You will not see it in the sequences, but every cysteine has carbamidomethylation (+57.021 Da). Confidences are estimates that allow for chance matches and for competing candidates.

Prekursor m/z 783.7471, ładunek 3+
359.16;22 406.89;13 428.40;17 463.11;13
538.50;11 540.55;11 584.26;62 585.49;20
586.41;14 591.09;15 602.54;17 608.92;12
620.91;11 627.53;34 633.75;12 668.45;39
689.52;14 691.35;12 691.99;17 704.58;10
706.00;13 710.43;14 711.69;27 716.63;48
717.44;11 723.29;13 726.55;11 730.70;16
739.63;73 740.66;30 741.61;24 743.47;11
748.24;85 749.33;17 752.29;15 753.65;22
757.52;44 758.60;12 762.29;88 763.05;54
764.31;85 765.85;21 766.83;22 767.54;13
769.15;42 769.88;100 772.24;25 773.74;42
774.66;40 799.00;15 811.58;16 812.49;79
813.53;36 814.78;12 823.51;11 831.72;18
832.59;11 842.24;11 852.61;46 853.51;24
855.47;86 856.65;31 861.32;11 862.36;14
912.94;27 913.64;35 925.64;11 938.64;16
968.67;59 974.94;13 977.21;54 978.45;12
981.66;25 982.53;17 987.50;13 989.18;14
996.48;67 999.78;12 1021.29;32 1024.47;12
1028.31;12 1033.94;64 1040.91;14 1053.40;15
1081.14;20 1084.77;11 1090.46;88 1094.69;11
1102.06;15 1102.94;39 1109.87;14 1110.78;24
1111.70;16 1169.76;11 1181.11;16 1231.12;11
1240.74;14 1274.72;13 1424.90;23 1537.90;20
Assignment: (+43.01)-NLRLQALEQAEDLPMPKPDK - 70%
Measured neutral mass: 2348.219 Da
Identified fragments: [(359.16, "y3"), (406.89, "y7++"), (540.55, "b4"), (584.26, "y5"), (591.09, "b10++"), (620.91, "y11++"), (668.45, "b5"), (739.63, "b6"), (740.66, "b6 iso1"), (769.88, "b13++"), (812.49, "y7"), (813.53, "y7 iso1"), (852.61, "b7"), (853.51, "b7 iso1"), (925.64, "y8"), (981.66, "b8"), (982.53, "b8 iso1"), (996.48, "b17++"), (1102.06, "b19++"), (1169.76, "y10"), (1240.74, "y11"), (1424.90, "b12"), (1537.90, "b13")]

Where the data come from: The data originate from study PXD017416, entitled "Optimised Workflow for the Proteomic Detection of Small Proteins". This one is from Bacillus subtilis subsp. subtilis str. 168. Sample conditions: strain: 168 trp+; material: cells; extract: Lys-C digest; method: LTQ Orbitrap Elite, CID. The spectra were recorded with CID fragmentation. Fragment masses are of low resolution, good to about 0.5 m/z.